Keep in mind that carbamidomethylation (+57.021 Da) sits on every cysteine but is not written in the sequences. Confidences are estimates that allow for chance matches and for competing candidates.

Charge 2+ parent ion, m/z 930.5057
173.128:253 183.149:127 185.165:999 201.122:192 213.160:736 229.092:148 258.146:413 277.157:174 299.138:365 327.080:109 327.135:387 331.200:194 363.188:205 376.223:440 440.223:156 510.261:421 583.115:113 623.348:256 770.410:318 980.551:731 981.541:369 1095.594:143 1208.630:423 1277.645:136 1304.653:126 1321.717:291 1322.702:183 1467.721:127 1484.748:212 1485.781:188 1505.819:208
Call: VIYYLNNPLFIFSEK
Confidence: 0.99
Other candidates: nothing close
Mods: none | Elemental formula: C92H134N18O23 | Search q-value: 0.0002 | Neutral mass: 1858.997 Da
Labelled peaks:
- 363.19: y3
- 510.26: y4
- 623.35: y5
- 770.41: y6
- 980.55: y8
- 1208.63: y10
- 1321.72: y11
- 213.16: b2
- 376.22: b3
- 258.15: y2-H2O
- 185.17: a2
- 229.09: internal NN
- 277.16: internal IY
- 299.14: internal YY-CO
- 327.14: internal YY

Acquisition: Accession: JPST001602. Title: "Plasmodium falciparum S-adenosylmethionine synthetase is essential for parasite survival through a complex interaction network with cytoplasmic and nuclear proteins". Recorded for this sample: organism: Plasmodium falciparum; strain: NF54; extract: streptavidin pull-down of biotinylated proteins; method: nanoLC-MS/MS Orbitrap Exploris 480 DDA positive mode. Proteolytic enzyme: trypsin. Note that fragmentation was by HCD.